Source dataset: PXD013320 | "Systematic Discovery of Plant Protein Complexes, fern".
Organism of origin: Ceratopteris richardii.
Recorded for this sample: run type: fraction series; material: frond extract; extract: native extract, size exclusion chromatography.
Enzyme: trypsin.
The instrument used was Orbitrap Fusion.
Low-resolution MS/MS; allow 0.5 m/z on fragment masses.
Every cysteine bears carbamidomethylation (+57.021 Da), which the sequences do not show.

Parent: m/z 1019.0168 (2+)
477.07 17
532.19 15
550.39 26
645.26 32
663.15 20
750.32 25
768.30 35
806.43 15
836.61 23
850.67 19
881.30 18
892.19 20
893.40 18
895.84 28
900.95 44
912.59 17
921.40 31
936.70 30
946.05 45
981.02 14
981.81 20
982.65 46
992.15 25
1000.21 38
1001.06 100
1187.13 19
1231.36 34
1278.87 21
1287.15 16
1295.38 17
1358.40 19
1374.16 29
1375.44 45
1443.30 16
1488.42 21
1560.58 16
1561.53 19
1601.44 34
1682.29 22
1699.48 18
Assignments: y4 477.07; y7 +ETV 806.43; y8 +D 921.40; y15 1699.48; y15++ 850.67; y16++ +T 900.95; b6 663.15; b7 +S 750.32; b11 1231.36; b14 +ETV 1560.58; b17++ +TND 946.05; b5-H2O 532.19; b6-H2O 645.26; b14 isotope 1561.53
Sequence: VHTVLISTQHDETVTNDK (99%)
Mods: none
Elemental formula: C86H141N25O32
Calculated monoisotopic mass: 2036.0174 Da
Error: +0.8 ppm
Matched intensity: 33%
Backbone bonds with an ion: 8 of 17
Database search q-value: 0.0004
Measured neutral mass: 2036.019 Da
Order not fixed by the main ion series: V1-H2, V4-I6, T8-H10, E12-V14, T15-D17